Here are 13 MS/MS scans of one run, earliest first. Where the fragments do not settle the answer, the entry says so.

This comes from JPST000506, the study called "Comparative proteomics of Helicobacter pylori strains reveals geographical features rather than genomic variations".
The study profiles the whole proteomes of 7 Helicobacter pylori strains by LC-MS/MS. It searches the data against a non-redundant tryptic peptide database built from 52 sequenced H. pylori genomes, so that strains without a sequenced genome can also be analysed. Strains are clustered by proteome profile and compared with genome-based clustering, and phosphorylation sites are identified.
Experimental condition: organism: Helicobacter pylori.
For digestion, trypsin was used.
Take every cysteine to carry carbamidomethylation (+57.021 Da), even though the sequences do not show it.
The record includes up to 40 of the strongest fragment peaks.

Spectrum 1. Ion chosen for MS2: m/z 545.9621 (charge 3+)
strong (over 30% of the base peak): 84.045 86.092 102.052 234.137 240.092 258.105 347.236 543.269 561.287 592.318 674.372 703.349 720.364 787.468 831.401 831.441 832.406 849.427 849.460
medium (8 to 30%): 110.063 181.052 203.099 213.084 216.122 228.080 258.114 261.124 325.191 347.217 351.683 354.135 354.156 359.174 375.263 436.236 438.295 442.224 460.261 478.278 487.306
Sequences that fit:
1. KTETTLIEQNMLSK (strong)
Peak assignments: 84.05 is imm(E-18), 347.24 is y3, 351.68 is y6-18^2+, 442.22 is b4-18, 460.26 is y4-18, 478.28 is y4, 543.27 is b5-18, 561.29 is b5, 592.32 is y5, 674.37 is b6, 703.35 is y6-17, 720.36 is y6, 787.47 is b7, 831.40 is y7-18, 832.41 is y7-17, 849.43 is y7

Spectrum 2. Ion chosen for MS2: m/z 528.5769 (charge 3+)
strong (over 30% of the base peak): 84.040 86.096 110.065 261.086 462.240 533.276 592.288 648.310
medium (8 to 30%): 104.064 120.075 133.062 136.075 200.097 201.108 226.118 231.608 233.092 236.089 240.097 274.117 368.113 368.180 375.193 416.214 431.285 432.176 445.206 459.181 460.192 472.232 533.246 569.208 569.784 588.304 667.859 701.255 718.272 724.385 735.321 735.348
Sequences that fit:
1. MEQAFELSDASAER (strong)
Peak assignments: 86.10 is imm(L/I), 233.09 is a2, 261.09 is b2, 375.19 is y3, 445.21 is y4-17, 460.19 is b4, 533.28 is y5, 718.27 is b6-18, 735.32 is y7

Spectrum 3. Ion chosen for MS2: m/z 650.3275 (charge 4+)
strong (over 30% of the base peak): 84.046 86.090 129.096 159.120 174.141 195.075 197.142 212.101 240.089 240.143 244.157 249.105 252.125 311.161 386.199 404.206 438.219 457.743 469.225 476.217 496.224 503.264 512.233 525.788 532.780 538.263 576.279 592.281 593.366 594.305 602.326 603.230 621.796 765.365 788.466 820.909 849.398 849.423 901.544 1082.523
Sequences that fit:
1. RSGHGVGCASLCVGGGQGLSVVVEQK (weak)
Peak assignments: 84.05 is imm(E-18), 386.20 is y3-18, 404.21 is y3, 438.22 is b4, 476.22 is b10-18^2+, 594.31 is b6, 788.47 is y7, 849.40 is b18^2+, 901.54 is y8, 1082.52 is b11

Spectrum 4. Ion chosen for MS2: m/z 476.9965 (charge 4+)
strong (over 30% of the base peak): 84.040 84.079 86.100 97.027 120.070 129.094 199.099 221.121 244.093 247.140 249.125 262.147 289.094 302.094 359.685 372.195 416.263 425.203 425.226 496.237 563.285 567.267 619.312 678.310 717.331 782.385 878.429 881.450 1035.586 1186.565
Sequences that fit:
1. AKYDANITFVSQAAYDK (strong)
Peak assignments: 425.20 is y3, 496.24 is y4, 567.27 is y5, 678.31 is y6-17, 881.45 is y8

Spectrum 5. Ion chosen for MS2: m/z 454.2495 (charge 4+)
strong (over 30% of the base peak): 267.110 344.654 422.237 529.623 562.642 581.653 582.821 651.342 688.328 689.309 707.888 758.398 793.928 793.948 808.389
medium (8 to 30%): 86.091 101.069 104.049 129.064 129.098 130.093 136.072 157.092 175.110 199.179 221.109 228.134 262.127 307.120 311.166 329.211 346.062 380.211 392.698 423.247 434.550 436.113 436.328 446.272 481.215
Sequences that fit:
1. AGVATIHSLRPFPYER (very strong)
Peak assignments: 129.06 is b2, 228.13 is b3, 422.24 is y14^4+, 529.62 is y13^3+, 562.64 is y14^3+, 581.65 is y15^3+, 582.82 is y9^2+, 651.34 is y10^2+, 707.89 is y11^2+, 758.40 is y12^2+, 793.93 is y13^2+, 808.39 is y6

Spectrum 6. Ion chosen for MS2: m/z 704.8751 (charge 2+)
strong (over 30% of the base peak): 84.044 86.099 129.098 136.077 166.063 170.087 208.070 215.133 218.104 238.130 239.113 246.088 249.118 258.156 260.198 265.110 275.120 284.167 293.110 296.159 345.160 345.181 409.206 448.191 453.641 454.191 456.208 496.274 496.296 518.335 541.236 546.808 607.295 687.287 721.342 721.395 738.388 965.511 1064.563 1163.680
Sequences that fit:
1. NMVVNINQTFTK (strong)
Peak assignments: 84.04 is imm(Q-17), 86.10 is imm(L/I), 246.09 is b2, 345.16 is b3, 496.27 is y4, 541.24 is b5-17, 721.34 is y6-17, 738.39 is y6, 965.51 is y8, 1064.56 is y9

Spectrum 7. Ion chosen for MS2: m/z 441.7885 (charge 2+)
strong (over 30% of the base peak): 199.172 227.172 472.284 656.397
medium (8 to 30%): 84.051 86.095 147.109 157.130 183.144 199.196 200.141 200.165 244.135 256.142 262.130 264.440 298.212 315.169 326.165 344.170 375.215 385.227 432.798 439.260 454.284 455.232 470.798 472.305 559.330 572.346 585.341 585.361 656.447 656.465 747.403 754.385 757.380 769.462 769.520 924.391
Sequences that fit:
1. LIALPIDK (weak)
2. LLALPIDK (weak)
Peak assignments for the first candidate: 86.10 is imm(L/I), 227.17 is b2, 298.21 is b3, 585.36 is y5, 656.40 is y6

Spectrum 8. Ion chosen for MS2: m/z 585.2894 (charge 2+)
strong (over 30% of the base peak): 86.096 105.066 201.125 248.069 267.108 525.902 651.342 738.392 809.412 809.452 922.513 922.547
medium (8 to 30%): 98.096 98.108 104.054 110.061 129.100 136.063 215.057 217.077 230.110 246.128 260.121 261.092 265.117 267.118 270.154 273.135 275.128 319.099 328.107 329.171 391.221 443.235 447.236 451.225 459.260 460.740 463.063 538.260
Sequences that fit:
1. SCLASLFTDR (very strong)
Peak assignments: 86.10 is imm(L/I), 248.07 is b2, 538.26 is y4, 651.34 is y5, 809.41 is y7

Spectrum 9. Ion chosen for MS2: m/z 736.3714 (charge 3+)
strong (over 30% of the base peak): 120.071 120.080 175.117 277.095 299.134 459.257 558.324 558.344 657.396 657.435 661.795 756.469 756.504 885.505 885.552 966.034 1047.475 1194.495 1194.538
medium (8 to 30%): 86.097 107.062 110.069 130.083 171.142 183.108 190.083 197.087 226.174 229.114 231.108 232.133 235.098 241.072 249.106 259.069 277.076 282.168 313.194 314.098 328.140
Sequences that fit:
1. M(ox)EEINREEFQEVVVNIGR (strong)
Peak assignments: 86.10 is imm(L/I), 120.08 is imm(F), 175.12 is y1, 259.07 is b2-18, 459.26 is y4, 558.32 is y5, 657.40 is y6, 756.47 is y7, 885.51 is y8, 1194.50 is b9

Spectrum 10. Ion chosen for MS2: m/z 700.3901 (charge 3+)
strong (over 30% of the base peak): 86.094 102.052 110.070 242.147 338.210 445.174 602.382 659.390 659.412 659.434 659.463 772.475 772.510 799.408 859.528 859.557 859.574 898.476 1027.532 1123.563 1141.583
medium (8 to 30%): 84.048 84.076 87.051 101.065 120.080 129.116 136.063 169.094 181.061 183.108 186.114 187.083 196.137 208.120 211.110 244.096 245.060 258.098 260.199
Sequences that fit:
1. QLISNNEVENVSIGQTLIK (strong)
Peak assignments: 86.09 is imm(L/I), 242.15 is b2, 260.20 is y2, 338.21 is b3-17, 445.17 is int SNNE, 602.38 is y5, 659.41 is y6, 772.51 is y7, 799.41 is b7, 859.53 is y8, 898.48 is b8, 1123.56 is b10-18

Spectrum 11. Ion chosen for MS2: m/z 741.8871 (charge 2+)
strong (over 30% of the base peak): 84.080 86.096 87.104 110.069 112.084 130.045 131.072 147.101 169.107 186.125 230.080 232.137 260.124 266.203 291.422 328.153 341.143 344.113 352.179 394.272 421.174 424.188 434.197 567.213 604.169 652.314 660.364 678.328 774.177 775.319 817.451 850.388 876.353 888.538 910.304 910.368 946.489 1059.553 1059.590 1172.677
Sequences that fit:
1. YM(ox)LLEETILEGR (strong)
Peak assignments: 86.10 is imm(L/I), 232.14 is y2, 424.19 is b3, 817.45 is y7, 946.49 is y8, 1059.55 is y9

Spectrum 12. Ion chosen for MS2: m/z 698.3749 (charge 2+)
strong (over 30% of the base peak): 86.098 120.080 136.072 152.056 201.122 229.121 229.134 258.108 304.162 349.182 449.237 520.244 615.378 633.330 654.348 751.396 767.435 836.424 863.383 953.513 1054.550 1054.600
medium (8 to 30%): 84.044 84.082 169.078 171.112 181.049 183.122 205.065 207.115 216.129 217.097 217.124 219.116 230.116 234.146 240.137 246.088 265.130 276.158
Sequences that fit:
1. DLITGEISAYVSK (strong)
Peak assignments: 84.04 is imm(E-18), 84.08 is imm(K-17), 86.10 is imm(L/I), 201.12 is a2, 229.12 is b2, 234.15 is y2, 654.35 is y6, 767.44 is y7, 1054.55 is y10

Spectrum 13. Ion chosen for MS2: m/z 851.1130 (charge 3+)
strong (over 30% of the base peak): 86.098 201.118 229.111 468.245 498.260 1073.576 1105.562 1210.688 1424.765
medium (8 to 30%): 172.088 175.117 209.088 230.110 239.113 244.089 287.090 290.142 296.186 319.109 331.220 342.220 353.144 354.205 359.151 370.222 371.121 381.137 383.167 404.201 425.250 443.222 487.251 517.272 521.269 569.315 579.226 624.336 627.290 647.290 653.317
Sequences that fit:
1. DLIANGDISIDTLHGGESLIINDR (strong)
Peak assignments: 86.10 is imm(L/I), 175.12 is y1, 290.14 is y2, 517.27 is y4, 1073.58 is y10, 1105.56 is y21^2+, 1424.77 is y13